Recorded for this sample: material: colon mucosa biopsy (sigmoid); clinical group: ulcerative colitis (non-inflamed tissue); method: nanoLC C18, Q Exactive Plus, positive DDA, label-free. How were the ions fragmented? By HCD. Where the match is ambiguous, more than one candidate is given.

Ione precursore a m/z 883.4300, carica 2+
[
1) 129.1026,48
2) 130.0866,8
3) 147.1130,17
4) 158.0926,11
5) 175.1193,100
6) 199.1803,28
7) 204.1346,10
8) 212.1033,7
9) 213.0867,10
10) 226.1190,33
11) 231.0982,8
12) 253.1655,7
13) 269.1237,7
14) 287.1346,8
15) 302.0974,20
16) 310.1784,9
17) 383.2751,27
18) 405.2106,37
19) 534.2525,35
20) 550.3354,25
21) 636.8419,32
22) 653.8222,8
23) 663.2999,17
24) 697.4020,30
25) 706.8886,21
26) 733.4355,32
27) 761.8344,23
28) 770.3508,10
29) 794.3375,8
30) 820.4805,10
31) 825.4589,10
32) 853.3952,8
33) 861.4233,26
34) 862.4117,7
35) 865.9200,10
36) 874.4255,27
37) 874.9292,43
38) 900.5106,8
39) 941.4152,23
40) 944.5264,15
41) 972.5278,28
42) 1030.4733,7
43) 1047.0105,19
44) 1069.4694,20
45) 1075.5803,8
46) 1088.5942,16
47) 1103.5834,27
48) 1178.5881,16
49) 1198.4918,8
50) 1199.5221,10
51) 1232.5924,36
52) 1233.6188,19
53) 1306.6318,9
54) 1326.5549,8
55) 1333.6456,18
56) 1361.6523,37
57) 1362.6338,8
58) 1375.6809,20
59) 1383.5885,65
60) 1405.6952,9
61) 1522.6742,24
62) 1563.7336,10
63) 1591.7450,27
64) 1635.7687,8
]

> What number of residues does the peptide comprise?
The peptide is 15 residues long.

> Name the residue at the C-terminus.
Arginine, i.e. R.

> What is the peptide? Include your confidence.
ILRGGAEQFMEETER, 0.99

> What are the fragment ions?
158.09 [y1-NH3], 175.12 [y1], 199.18 [a2], 213.09 [ET-H2O internal], 231.10 [ET internal], 287.13 [y2-NH3], 383.28 [b3], 405.21 [y3], 534.25 [y4], 663.30 [y5], 697.40 [b7], 761.83 [y13-NH3^2+], 770.35 [y13^2+], 794.34 [y6], 825.46 [b8], 874.43 [p-H2O^2+], 874.93 [p-NH3^2+], 941.42 [y7], 944.53 [a9], 972.53 [b9], 1069.47 [y8], 1075.58 [a10], 1103.58 [b10], 1198.49 [y9], 1326.55 [y11], 1361.65 [b12], 1383.59 [y12], 1522.67 [y13-NH3], 1591.75 [b14], 1635.77 [y14-NH3]

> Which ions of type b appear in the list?
b3, b7, b8, b9, b10, b12 and b14.

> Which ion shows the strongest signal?
m/z 175.1193 is y1: the last residue (R), charge 1+.

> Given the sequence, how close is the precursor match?
The calculated m/z comes out at 883.4305, for an error of -0.6 ppm.